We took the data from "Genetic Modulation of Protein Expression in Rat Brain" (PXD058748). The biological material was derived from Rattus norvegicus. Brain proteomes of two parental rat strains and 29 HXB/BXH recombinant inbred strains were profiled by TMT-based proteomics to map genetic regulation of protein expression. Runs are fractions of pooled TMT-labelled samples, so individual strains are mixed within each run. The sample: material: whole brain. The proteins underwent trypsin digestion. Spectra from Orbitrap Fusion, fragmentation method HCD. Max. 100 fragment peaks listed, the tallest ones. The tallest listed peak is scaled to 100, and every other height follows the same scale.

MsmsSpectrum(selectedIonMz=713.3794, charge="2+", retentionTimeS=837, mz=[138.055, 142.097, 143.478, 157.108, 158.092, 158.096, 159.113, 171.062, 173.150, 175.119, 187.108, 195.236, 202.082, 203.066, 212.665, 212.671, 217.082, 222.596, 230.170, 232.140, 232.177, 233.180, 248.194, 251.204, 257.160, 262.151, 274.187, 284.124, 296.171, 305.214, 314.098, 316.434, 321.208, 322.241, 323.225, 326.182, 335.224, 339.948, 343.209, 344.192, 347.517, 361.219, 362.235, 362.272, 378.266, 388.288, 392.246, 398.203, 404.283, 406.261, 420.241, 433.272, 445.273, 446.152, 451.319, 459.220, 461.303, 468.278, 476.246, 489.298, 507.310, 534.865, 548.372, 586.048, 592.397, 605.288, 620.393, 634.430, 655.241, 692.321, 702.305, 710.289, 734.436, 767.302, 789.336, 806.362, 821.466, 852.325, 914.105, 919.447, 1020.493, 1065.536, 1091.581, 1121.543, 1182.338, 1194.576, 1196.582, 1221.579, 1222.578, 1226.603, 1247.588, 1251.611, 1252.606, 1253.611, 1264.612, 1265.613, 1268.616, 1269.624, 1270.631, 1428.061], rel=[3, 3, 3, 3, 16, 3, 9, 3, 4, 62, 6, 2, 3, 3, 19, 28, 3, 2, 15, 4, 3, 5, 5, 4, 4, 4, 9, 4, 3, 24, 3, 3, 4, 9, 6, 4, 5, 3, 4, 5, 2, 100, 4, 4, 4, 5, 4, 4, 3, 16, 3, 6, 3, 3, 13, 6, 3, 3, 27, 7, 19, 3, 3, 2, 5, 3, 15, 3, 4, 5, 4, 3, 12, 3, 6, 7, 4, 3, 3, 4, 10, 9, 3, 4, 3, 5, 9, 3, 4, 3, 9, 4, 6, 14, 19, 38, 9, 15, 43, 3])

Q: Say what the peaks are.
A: 175.12 is y1 +R; 274.19 is y2 +V; 361.22 is y3 +S; 476.25 is y4 +D; 605.29 is y5 +E; 692.32 is y6 +S; 806.36 is y7 +N; 919.45 is y8 +I; 1020.49 is y9 +T; 406.26 is b1 +(tmtpro)-T; 507.31 is b2 +T; 620.39 is b3 +I; 734.44 is b4 +N; 821.47 is b5 +S; 1065.54 is b7 +ED; 157.11 is y1-H2O; 158.09 is y1-NH3; 257.16 is y2-NH3; 343.21 is y3-H2O; 344.19 is y3-NH3; 459.22 is y4-NH3; 789.34 is y7-NH3; 489.30 is b2-H2O; 378.27 is a1; 592.40 is a3; 159.11 is int SV-CO; 187.11 is int SV; 202.08 is int NS; 203.07 is int DS; 217.08 is int SE; 446.15 is int NSED; 305.21 is tag ion

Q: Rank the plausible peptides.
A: (tmtpro)-TTINSEDSVR
How sure: 99%

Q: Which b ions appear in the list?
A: b1, b2, b3, b4, b5 and b7.

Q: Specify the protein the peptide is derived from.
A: HEAT repeat containing 5A (Heatr5a, A0ABK0LG41), residues 1431 to 1440; the same sequence is also encoded elsewhere (other genes: 1).

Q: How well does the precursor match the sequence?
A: With a calculated m/z of 713.3789, the error comes to +0.8 ppm.

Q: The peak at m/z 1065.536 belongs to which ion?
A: m/z 1065.536 is labelled b7, which refers to the first 7 residues (TTINSED), charge 1+.